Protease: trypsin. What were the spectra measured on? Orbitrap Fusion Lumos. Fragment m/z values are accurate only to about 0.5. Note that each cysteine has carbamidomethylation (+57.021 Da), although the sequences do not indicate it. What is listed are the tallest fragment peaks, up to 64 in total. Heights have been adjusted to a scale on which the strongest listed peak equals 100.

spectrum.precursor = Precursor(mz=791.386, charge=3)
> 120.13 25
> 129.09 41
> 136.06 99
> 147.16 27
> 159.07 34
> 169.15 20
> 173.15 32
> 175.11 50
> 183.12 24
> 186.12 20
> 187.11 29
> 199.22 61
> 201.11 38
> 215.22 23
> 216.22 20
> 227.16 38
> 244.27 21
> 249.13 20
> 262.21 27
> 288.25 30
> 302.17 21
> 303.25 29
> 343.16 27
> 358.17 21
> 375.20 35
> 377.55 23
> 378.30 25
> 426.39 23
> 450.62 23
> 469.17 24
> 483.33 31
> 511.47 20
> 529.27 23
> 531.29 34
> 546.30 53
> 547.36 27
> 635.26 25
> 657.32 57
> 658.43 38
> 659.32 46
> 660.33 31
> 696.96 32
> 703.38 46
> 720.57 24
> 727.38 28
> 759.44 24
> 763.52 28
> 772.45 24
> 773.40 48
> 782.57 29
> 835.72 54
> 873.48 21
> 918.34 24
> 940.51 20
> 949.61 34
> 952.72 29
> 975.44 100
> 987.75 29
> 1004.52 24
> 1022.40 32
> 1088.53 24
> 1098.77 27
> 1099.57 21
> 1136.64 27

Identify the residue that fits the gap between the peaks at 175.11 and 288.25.
That is a gap of 113.14, so it matches leucine or isoleucine (L/I) (residue mass 113.08).

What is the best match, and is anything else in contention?
ILELYM[Oxidation]NEVYLGQSGDNEIR (99%)

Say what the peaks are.
y9 = 975.44 | imm(Y) = 136.06 | a2 = 199.22 | b14++ = 835.72 | y1 = 175.11 | y6 = 703.38 | b2 = 227.16 | y4 = 531.29 | b8 = 1022.40 | y2 = 288.25 | y16++ = 952.72 | b8-H2O = 1004.52 | y7-H2O = 772.45 | y8 = 918.34 | y10 = 1088.53 | b4 = 469.17